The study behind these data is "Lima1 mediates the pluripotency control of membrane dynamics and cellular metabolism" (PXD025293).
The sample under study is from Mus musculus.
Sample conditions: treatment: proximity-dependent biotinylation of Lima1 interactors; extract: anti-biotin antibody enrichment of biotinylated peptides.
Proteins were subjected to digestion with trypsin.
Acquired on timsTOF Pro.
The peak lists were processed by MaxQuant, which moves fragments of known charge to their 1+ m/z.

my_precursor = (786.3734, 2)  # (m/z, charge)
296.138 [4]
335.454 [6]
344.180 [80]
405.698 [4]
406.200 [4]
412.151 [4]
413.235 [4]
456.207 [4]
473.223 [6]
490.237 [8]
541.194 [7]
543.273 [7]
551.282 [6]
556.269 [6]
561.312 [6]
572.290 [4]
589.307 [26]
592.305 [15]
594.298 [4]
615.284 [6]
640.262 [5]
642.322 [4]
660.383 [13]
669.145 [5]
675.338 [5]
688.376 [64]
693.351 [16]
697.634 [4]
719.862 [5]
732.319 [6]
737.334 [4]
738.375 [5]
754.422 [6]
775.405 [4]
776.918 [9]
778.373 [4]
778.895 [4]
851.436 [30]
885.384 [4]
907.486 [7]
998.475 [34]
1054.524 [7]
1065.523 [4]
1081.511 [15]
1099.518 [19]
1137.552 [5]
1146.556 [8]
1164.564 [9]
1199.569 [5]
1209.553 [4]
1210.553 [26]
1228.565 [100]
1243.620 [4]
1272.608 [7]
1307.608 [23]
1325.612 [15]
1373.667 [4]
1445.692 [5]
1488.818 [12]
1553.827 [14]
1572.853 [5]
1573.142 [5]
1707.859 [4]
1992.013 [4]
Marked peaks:
mz,ion
344.180,y3
473.223,y4
490.237,b4
589.307,b5
688.376,b6
851.436,b7
998.475,b8
1099.518,b9
1228.565,b10
1325.612,b11
719.862,b12²⁺
1081.511,b9-H2O
1164.564,b10-CH4SO
1210.553,b10-H2O
1307.608,b11-H2O
561.312,a5
660.383,a6
412.151,int YM[Oxidation]T
541.194,int YM[Oxidation]TE
Sequence: RGFEVVYM[Oxidation]TEPID
How sure: 0.99
PTMs: oxidation on M8; Calculated monoisotopic mass: 1570.7337 Da; Explained intensity: 65%; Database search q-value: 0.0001; Cleavage: one end was not made by the enzyme